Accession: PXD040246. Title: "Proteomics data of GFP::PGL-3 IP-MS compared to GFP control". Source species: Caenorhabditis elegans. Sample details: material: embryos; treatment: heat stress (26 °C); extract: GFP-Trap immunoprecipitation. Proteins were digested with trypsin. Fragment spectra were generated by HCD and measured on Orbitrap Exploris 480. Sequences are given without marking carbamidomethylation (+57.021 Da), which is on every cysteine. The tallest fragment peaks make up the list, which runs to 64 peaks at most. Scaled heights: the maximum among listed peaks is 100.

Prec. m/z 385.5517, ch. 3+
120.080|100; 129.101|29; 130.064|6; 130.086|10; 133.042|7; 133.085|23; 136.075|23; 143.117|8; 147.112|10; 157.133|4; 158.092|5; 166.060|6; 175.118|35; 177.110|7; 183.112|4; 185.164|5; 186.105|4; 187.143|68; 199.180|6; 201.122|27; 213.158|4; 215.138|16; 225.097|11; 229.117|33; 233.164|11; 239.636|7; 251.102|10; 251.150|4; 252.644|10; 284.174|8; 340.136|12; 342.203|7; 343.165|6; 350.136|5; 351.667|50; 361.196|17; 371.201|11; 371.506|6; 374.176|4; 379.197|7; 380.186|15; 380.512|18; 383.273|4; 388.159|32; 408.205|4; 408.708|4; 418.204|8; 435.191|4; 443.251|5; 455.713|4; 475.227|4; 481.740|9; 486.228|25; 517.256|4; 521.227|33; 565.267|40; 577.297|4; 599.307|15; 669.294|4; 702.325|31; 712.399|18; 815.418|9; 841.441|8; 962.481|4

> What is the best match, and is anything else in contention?
* TIVELLN(+0.98)SHK (0.99)

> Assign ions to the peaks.
m/z 129.101: y1-H2O
m/z 130.086: y1-NH3
m/z 147.112: y1
m/z 186.105: y3²⁺
m/z 187.143: a2
m/z 215.138: b2
m/z 284.174: y2
m/z 342.203: int IVE
m/z 371.201: y3
m/z 443.251: b4
m/z 486.228: y4
m/z 599.307: y5
m/z 712.399: y6
m/z 841.441: y7